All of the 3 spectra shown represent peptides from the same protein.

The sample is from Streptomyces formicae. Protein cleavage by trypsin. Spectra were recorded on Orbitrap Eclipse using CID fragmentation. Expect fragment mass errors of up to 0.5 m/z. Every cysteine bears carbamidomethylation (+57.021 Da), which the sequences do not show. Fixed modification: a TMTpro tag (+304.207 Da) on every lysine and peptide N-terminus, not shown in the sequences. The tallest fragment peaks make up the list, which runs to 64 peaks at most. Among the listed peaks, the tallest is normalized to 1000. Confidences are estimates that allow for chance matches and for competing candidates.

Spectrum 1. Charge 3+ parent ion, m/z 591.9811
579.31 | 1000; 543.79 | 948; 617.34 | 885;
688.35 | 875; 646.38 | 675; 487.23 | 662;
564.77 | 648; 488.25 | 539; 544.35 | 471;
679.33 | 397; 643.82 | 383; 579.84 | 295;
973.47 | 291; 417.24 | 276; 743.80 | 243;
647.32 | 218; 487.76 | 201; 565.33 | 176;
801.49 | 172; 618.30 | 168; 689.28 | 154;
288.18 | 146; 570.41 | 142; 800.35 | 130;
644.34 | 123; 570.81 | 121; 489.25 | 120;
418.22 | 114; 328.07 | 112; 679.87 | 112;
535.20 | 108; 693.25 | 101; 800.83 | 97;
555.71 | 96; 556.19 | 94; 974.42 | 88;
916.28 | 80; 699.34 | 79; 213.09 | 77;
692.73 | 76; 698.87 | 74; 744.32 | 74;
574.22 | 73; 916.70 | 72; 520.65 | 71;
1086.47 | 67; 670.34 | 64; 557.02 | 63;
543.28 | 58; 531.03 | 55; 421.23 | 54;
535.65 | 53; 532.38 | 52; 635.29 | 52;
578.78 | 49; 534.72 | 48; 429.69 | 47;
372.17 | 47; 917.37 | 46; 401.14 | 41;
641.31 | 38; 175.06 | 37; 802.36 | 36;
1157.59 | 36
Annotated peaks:
* 175.06 = y1 +R
* 288.18 = y2 +L
* 417.24 = y3 +E
* 488.25 = y4 +A
* 617.34 = y5 +E
* 688.35 = y6 +A
* 801.49 = y7 +L
* 401.14 = y7++
* 564.77 = y10++ +PDD
* 532.38 = b3 +LGG
* 646.38 = b4 +N
* 973.47 = b7 +PDD
* 487.23 = b7++
* 1086.47 = b8 +L
* 543.79 = b8++
* 1157.59 = b9 +A
* 579.31 = b9++
* 643.82 = b10++ +E
* 743.80 = b12++ +AE
* 800.35 = b13++ +L
* 641.31 = y12-H2O++
* 570.41 = b9-H2O++
* 489.25 = y4 isotope
* 618.30 = y5 isotope
* 647.32 = b4 isotope
* 689.28 = y6 isotope
* 802.36 = y7 isotope
* 974.42 = b7 isotope
First choice: LGGNPDDLAEAELR, probability 0.99

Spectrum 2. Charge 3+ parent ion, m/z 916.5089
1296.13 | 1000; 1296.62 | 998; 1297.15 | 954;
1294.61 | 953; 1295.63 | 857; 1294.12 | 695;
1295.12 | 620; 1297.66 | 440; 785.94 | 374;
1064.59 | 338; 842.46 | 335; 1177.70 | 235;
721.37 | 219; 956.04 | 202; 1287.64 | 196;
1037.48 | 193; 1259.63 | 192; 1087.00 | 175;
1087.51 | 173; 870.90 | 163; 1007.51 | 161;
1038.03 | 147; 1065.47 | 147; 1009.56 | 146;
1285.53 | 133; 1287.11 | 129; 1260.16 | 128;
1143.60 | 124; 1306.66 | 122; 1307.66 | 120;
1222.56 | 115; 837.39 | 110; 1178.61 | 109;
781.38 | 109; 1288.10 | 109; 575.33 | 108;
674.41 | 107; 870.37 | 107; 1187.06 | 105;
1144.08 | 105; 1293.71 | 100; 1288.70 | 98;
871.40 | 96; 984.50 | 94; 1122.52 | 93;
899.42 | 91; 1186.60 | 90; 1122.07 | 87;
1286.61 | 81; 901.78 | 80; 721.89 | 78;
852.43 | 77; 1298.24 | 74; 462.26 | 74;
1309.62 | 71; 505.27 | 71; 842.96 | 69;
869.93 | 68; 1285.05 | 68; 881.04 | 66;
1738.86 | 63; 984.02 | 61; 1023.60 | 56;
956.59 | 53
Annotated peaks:
* 462.26 = y4
* 575.33 = y5 +L
* 674.41 = y6 +V
* 837.39 = y7 +Y
* 1007.51 = y9 +GL
* 1064.59 = y10 +G
* 1177.70 = y11 +L
* 1306.66 = y12 +E
* 1738.86 = y13 +K
* 870.37 = y13++
* 984.50 = y15++ +EV
* 1122.52 = y17++ +FE
* 1187.06 = y18++ +E
* 505.27 = b2 +AE
* 781.38 = b4 +FE
* 1009.56 = b6 +EV
* 721.37 = b7++ +K
* 785.94 = b8++ +E
* 842.46 = b9++ +L
* 870.90 = b10++ +G
* 899.42 = b11++ +G
* 956.04 = b12++ +L
* 1037.48 = b13++ +Y
* 1087.00 = b14++ +V
* 1143.60 = b15++ +L
* 1222.56 = b17++ +GT
* 1287.64 = b18++ +E
* 1065.47 = y10 isotope
* 1178.61 = y11 isotope
* 1307.66 = y12 isotope
First choice: AEFEEVKELGGLYVLGTER, probability 0.99

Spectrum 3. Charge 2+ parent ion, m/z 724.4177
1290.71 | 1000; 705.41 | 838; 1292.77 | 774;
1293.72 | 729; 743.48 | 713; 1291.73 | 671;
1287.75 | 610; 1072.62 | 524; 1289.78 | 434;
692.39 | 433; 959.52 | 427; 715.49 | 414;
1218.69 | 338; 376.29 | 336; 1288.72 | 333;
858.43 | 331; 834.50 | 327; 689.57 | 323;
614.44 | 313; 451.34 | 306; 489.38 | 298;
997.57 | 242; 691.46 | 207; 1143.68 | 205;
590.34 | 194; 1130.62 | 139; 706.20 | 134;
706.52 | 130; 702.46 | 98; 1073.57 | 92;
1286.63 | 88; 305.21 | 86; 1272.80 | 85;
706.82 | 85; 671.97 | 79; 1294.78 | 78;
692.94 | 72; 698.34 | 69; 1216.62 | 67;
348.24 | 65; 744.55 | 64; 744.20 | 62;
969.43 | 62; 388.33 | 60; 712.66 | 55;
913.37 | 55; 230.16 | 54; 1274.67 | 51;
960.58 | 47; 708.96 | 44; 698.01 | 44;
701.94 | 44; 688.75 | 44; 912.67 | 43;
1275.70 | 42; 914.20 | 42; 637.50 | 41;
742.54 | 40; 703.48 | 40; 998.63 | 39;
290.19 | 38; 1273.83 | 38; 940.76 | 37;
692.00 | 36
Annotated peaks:
* 451.34 = y1 +K
* 614.44 = y2 +Y
* 743.48 = y3 +E
* 858.43 = y4 +D
* 959.52 = y5 +T
* 1072.62 = y6 +L
* 376.29 = b1 +A
* 489.38 = b2 +L
* 590.34 = b3 +T
* 705.41 = b4 +D
* 834.50 = b5 +E
* 997.57 = b6 +Y
* 348.24 = a1
* 715.49 = precursor-H2O++
* 960.58 = y5 isotope
* 998.63 = b6 isotope
* 1073.57 = y6 isotope
First choice: ALTDEYK, probability 0.99

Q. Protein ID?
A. Protein translocase subunit SecA (secA, A0A291Q9L4).

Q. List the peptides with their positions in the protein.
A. ALTDEYK (43-49), LGGNPDDLAEAELR (513-526), AEFEEVKELGGLYVLGTER (556-574).

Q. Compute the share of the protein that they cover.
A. 40 of 945 residues; coverage 4%.